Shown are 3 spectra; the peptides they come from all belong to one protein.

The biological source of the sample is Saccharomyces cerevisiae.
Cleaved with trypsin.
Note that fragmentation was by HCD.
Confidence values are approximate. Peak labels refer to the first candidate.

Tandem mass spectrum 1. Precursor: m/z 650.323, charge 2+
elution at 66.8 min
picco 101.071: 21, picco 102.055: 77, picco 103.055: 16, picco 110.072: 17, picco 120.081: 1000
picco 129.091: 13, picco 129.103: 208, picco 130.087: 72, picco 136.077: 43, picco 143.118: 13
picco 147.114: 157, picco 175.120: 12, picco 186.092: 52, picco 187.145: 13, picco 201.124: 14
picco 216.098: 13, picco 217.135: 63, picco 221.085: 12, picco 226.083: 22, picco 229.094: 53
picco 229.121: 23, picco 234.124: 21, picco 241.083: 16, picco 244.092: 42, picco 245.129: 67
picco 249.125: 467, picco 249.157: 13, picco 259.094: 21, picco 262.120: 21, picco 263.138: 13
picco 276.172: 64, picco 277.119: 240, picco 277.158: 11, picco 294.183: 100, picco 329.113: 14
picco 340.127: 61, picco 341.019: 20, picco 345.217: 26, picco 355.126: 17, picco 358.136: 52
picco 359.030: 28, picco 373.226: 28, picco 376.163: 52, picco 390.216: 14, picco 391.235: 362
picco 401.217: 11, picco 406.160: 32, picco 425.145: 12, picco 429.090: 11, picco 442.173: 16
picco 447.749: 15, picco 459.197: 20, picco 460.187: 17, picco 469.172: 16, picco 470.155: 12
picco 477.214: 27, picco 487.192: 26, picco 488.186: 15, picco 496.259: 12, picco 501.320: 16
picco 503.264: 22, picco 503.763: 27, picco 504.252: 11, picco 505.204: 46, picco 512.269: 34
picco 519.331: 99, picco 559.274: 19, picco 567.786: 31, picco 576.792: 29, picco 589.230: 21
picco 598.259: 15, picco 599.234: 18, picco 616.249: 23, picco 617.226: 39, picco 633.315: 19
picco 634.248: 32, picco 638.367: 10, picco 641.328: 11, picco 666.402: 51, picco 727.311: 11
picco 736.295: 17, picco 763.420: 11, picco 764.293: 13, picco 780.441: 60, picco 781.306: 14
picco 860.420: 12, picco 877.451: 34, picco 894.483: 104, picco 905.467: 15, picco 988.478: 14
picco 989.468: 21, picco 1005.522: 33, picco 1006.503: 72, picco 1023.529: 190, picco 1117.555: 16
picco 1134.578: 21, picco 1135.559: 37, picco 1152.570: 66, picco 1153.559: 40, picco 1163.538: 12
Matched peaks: E immonium (102.055), F immonium (120.081), y1-H2O (129.103), y1-NH3 (130.087), y1 (147.114), int EN-CO (216.098), int PF-CO (217.135), int EN-H2O (226.083), int NN (229.094), int NF-CO (234.124), int EE-H2O (241.083), int EN (244.092), int PF (245.129), a2 (249.125), int EE (259.094), int NF (262.120), y2-H2O (276.172), b2 (277.119), y2-NH3 (277.158), y2 (294.183), int ENN-H2O (340.127), int ENN (358.136), y3-H2O (373.226), int NNF (376.163), int NFK (390.216), y3 (391.235), b3 (406.160), y7²⁺ (447.749), y4-H2O (501.320), y8-H2O²⁺ (503.264), y8-NH3²⁺ (503.763), int ENNF (505.204), y8²⁺ (512.269), y4 (519.331), y9-H2O²⁺ (567.786), y9²⁺ (576.792), b5-NH3 (617.226), b5 (634.248), parent-H2O²⁺ (641.328), y5 (666.402), y6-NH3 (763.420), b6-NH3 (764.293), y6 (780.441), y7-NH3 (877.451), y7 (894.483), y8-H2O (1005.522), y8-NH3 (1006.503), y8 (1023.529), y9-H2O (1134.578), y9-NH3 (1135.559), y9 (1152.570)
Rank 1: FEENNFKPFK
Estimated confidence: 99%

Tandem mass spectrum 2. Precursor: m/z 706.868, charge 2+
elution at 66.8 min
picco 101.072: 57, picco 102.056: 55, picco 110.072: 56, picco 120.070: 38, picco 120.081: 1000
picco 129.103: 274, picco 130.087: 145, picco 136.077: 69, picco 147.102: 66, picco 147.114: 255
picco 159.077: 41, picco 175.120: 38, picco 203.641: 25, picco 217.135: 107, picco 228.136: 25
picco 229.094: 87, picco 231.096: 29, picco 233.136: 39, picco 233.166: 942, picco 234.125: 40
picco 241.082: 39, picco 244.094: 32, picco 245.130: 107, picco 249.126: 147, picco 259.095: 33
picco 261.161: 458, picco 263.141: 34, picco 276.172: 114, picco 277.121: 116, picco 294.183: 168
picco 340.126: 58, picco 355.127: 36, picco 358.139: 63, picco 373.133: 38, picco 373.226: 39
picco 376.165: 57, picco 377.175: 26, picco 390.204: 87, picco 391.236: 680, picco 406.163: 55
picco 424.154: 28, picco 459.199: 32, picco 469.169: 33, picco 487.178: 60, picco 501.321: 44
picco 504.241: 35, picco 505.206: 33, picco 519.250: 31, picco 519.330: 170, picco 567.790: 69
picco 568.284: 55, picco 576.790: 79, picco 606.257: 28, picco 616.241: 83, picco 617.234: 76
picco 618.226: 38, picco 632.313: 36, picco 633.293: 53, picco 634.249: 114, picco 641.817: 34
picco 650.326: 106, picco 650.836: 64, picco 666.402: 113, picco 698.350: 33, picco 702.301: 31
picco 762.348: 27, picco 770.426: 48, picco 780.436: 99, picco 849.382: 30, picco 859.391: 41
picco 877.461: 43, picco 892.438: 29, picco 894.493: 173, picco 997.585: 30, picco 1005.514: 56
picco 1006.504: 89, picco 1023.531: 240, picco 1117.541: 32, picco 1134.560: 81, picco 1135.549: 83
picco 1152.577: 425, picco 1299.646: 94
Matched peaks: E immonium (102.056), F immonium (120.081), y1-H2O (129.103), y1-NH3 (130.087), y1 (147.114), int PF-CO (217.135), int NN (229.094), a2 (233.166), int EE-H2O (241.082), int EN (244.094), int PF (245.130), int FE-CO (249.126), int EE (259.095), b2 (261.161), y2-H2O (276.172), int FE (277.121), y2 (294.183), int ENN-H2O (340.126), int ENN (358.139), y3-H2O (373.226), int NNF (376.165), b3 (390.204), y3 (391.236), int FEE (406.163), int EENN (487.178), y4-H2O (501.321), int ENNF (505.206), b4 (519.250), y4 (519.330), y9-H2O²⁺ (567.790), y9-NH3²⁺ (568.284), y9²⁺ (576.790), b5 (633.293), y10-NH3²⁺ (641.817), y10²⁺ (650.326), y5 (666.402), parent-NH3²⁺ (698.350), y7-NH3 (877.461), y7 (894.493), y8-H2O (1005.514), y8-NH3 (1006.504), y8 (1023.531), y9-H2O (1134.560), y9-NH3 (1135.549), y9 (1152.577), y10 (1299.646)
Rank 1: LFEENNFKPFK
Estimated confidence: 99%

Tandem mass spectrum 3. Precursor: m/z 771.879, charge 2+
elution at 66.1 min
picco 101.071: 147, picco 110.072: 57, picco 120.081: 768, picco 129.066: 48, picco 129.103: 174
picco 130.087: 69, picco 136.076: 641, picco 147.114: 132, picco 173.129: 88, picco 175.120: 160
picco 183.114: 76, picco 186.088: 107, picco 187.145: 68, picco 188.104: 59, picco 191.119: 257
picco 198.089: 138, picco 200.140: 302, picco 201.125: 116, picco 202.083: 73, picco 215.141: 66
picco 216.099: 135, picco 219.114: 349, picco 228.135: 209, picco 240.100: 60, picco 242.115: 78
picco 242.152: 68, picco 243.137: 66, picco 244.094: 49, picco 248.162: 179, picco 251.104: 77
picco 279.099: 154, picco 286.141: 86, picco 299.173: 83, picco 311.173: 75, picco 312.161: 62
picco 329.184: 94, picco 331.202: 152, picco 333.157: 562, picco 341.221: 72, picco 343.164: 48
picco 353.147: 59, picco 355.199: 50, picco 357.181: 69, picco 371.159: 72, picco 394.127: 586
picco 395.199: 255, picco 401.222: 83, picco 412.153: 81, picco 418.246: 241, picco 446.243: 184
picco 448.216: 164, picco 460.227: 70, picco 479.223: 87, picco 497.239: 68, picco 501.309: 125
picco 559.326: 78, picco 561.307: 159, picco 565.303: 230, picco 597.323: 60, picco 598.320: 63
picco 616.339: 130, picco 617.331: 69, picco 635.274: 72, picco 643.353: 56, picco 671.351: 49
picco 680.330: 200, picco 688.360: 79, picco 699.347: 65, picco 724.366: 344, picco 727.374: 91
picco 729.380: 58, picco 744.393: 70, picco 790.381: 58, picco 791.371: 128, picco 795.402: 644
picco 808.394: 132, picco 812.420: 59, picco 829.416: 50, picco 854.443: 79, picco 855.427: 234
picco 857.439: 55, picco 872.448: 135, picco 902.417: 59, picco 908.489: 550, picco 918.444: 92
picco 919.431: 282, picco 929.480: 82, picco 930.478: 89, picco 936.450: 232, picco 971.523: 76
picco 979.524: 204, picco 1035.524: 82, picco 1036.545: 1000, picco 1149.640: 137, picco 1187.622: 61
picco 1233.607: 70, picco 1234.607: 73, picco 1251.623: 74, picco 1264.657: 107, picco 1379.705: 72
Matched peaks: Y immonium (136.076), y1 (175.120), int LGA (242.152), a2 (251.104), b2 (279.099), int DLG (286.141), int DLGA (357.181), b3 (394.127), y4 (448.216), y5 (561.307), b6 (635.274), y6 (724.366), y7 (795.402), y8 (908.489), y9 (979.524), y10 (1036.545), y11 (1149.640), y12 (1264.657)
Rank 1: YN[Deamidated]DLGALAYLGSER
Estimated confidence: 98%

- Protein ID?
  Rotenone-insensitive NADH-ubiquinone oxidoreductase, mitochondrial (NDI1, P32340).

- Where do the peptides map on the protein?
  LFEENNFKPFK (430-440), FEENNFKPFK (431-440), YNDLGALAYLGSER (441-454).

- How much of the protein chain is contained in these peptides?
  Out of 513 residues, 25; that is 5%.